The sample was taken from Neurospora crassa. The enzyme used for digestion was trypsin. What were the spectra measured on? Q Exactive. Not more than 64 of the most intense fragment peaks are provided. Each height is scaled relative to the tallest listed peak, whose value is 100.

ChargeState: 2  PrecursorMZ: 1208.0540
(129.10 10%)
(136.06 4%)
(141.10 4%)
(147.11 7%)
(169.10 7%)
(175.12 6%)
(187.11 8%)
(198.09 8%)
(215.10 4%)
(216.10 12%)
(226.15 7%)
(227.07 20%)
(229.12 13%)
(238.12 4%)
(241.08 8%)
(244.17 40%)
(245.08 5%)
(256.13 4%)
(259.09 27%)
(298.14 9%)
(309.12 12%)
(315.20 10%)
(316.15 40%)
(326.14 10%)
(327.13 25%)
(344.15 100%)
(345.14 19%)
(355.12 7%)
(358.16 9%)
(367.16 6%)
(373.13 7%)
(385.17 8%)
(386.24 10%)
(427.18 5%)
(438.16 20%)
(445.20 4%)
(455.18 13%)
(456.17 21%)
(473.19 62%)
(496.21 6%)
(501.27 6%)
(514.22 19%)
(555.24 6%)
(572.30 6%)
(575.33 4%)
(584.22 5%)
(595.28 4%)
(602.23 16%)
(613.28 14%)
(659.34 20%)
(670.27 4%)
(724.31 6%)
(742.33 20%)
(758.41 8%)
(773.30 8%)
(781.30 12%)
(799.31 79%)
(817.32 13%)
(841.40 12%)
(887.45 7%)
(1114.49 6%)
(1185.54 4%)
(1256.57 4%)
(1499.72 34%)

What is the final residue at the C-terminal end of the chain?
Lysine, symbol K.

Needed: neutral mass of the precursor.
The neutral mass is 2414.093 Da, from (m/z − 1.00728) × 2.

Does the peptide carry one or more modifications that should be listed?
Yes, this peptide carries acetylation on the N-terminus.

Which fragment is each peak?
y1+ (147.11), y2+ (244.17), y3+ (315.20), y4+ (386.24), y5+ (501.27), y6+ (572.30), y7+ (659.34), y8+ (758.41), y9+ (887.45), y15+ (1499.72), b2+ (245.08), b3+ (344.15), b4+ (473.19), b5+ (602.23), b7+ (817.32), y1-H2O+ (129.10), y2-H2O+ (226.15), b2-H2O+ (227.07), b3-H2O+ (326.14), b4-H2O+ (455.18), b5-H2O+ (584.22), b7-H2O+ (799.31), a3+ (316.15), a4+ (445.20), int(PA-CO) (141.10), int(PA) (169.10), int(VS) (187.11), int(NT-H2O) (198.09), int(DV) (215.10), int(NT) (216.10), int(VE) (229.12), int(PAS-H2O) (238.12), int(EE-H2O) (241.08), int(PAS) (256.13), int(EE) (259.09), int(EEN-H2O) (355.12), int(VEE) (358.16), int(EEN) (373.13), int(PASE) (385.17), int(PASEE) (514.22), int(PASEEV) (613.28)

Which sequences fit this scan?
[Acetyl]-SDVEENTVPASEEVEVSADAAPK [very high, 99%]

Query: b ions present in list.
b2, b3, b4, b5 and b7.

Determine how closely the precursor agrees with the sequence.
Calculated m/z: 1208.0559; error: -1.6 ppm.